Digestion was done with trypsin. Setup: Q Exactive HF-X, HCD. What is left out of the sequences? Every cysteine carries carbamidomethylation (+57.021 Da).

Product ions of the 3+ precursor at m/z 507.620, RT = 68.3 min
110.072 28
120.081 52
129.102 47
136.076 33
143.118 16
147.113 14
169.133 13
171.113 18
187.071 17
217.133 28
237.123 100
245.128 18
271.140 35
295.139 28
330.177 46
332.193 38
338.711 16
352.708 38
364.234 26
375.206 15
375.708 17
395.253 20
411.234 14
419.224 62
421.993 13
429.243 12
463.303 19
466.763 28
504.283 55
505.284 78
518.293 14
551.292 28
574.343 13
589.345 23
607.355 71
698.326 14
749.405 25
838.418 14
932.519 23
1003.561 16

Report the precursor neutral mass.
Computed: 1519.838 Da. Method: (m/z − 1.00728) × 3.

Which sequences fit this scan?
ILHVSGPLDAVSK[GG]A
ID confidence: 0.99

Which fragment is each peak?
imm. H = 110.072, y2 = 332.193, b7^2 = 352.708, b3 = 364.234, internal VSK[GG]-H2O = 411.234, y3 = 419.224, internal VSK[GG] = 429.243, b4 = 463.303, b9^2 = 466.763, y4 = 518.293, b6-H2O = 589.345, b6 = 607.355, b9 = 932.519, b10 = 1003.561

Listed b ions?
b3, b4, b6, b7, b9 and b10.

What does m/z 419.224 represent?
Peak at m/z 419.224, assigned y3: the last 3 residues (SKA), charge 1+.

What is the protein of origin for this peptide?
PolyC-binding proteins alphaCP-1 and related KH domain proteins (A0A0F7SRG1), residues 164 to 177.